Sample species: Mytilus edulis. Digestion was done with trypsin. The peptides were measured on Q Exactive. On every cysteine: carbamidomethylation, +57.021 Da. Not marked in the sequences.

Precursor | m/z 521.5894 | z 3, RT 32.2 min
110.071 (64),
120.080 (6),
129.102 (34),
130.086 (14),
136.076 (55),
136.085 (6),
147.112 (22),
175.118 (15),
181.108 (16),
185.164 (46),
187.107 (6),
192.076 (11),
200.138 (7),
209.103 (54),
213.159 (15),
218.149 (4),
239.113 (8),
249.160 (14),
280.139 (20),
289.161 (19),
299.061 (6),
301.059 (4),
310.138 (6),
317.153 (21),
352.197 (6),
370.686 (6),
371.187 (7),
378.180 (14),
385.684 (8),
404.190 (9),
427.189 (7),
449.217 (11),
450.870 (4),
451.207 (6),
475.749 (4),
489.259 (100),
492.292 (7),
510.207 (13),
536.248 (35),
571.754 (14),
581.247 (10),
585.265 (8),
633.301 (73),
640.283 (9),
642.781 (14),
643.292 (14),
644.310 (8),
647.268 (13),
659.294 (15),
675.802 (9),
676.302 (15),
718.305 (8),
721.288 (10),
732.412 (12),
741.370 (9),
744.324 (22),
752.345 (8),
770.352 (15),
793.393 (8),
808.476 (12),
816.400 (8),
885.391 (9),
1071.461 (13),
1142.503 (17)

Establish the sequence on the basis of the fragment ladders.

Converting the precursor at m/z 521.5894 (3+) to neutral mass gives 1561.746 Da.

y-ion series, C-terminus onward, starting at 19.018 (water plus a proton):
y1 147.112: +128.094 = K
y2 218.149: +71.037 = A
y3 378.180: +160.031 = C(+57.02)
y4 449.217: +71.037 = A
y5 536.248: +87.031 = S
y6 633.301: +97.053 = P
y7 770.352: +137.051 = H
y8 885.391: +115.039 = D
y9 1071.461: +186.070 = W
y10 1142.503: +71.042 = A
From the last y ion to the intact peptide (MH+): 420.25 = a stretch that the mass alone does not identify

From the N-terminus, the b series, with one proton (1.007) as its origin:
b2 213.159: +212.152 = a mass that would fit L/I + V
b? 492.292: +279.133 = a stretch that the mass alone does not identify
b? 793.393: +301.101 = a mass that would fit D + W

Given the precursor mass, the b ion at 213.159 and the y ion at 1142.503 break bonds that are 208.10 apart: a mass that would fit A + H

Together the steps give (212.152 Da)(208.10 Da)AWDHPSACAK, with each open stretch written as its mass.

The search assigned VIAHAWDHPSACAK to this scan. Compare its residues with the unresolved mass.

212.152 Da is VI, whose residues add up to 212.152.
208.10 Da is AH, whose residues add up to 208.096.
Whole peptide: calculated 1561.746 Da, measured 1561.746.

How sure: 0.99
Peak assignments: y1 at 147.112, y2 at 218.149, y3 at 378.180, y4 at 449.217, y5 at 536.248, y6 at 633.301, y6++ at 317.153, y7 at 770.352, y7++ at 385.684, y8 at 885.391, y9 at 1071.461, y10 at 1142.503, y10++ at 571.754, y11++ at 640.283, y11+++ at 427.189, y12++ at 675.802, y12+++ at 450.870, b2 at 213.159, b5 at 492.292, b7 at 793.393, y1-H2O at 129.102, y1-NH3 at 130.086, y2-H2O at 200.138, y7-H2O at 752.345, a2 at 185.164, internal-AH-CO at 181.108, internal-AH at 209.103, internal-AHA at 280.139, internal-HAWD at 510.207, immonium H at 110.071, y12+++ 13C at 451.207